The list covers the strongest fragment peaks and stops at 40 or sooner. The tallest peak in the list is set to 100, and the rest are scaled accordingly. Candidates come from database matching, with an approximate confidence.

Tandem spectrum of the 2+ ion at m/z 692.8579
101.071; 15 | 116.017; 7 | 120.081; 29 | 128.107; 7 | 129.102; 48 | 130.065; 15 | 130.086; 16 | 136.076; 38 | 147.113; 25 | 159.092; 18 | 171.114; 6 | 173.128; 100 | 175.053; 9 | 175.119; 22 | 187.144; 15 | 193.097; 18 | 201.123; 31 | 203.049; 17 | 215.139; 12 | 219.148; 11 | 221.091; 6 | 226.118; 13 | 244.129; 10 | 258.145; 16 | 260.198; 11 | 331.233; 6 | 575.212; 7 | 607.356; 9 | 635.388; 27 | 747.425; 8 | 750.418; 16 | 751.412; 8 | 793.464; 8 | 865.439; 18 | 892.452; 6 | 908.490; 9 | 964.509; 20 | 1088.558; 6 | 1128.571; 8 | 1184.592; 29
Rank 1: TVGYVDDTLFVR, 99%
Molecular formula: C63H97N15O20
Precursor error: -1.6 ppm
Neutral mass: 1383.701 Da
Explained peaks:
* 173.13 = a2
* 136.08 = imm. Y
* 201.12 = b2
* 120.08 = imm. F
* 1184.59 = y10
* 635.39 = y5
* 175.12 = y1
* 964.51 = y8
* 865.44 = y7
* 193.10 = int. GY-CO
* 750.42 = y6
* 258.15 = b3
* 187.14 = int. TL-CO
* 215.14 = int. TL
* 221.09 = int. GY

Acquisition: Sample organism: Homo sapiens. The sample: material: primary macrophages; treatment: uninfected; time: 6 h; extract: phosphopeptide enrichment (iron affinity); method: Q Exactive positive DDA top10 HCD, 110 min gradient. MS/MS fragmentation: HCD.